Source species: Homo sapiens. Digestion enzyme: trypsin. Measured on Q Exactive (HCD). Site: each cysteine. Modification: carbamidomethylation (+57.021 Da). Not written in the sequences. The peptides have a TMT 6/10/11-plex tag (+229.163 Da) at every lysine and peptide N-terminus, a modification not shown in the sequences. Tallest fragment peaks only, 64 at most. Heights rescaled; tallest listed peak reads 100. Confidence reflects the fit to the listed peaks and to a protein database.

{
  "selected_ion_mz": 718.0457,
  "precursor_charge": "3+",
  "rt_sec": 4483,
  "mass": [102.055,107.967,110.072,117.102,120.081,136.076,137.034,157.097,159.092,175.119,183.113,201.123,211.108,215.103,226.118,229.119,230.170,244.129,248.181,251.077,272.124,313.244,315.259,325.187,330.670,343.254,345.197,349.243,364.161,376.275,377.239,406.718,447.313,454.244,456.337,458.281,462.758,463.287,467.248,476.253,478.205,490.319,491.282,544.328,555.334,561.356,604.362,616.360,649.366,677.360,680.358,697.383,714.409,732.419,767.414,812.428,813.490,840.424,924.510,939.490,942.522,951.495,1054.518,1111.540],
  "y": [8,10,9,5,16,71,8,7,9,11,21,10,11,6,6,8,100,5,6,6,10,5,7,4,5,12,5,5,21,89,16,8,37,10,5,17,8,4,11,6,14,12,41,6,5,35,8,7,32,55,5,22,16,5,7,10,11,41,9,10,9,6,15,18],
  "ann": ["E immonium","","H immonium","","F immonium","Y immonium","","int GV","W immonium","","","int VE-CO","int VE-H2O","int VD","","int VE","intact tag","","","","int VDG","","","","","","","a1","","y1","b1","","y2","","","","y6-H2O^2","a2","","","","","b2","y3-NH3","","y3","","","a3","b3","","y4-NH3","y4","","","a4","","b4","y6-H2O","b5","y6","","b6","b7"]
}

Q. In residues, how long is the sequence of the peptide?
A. Residues: 14.

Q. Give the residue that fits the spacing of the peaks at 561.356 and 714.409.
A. Spacing 153.053 -> histidine (H) with oxidation, residue mass 153.054.

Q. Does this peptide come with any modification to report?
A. Yes, namely oxidation on H11.

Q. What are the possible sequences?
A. FNWYVDGVEVH(+15.99)NAK, highly likely, 90%

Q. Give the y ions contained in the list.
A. y1, y2, y3, y4 and y6.

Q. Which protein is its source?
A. Immunoglobulin gamma-1 heavy chain (P0DOX5), residues 277 to 290; it is shared, with other genes numbering 3.

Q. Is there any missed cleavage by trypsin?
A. Zero.

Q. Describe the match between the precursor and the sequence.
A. The expected m/z is 718.0458, making the error -0.1 ppm.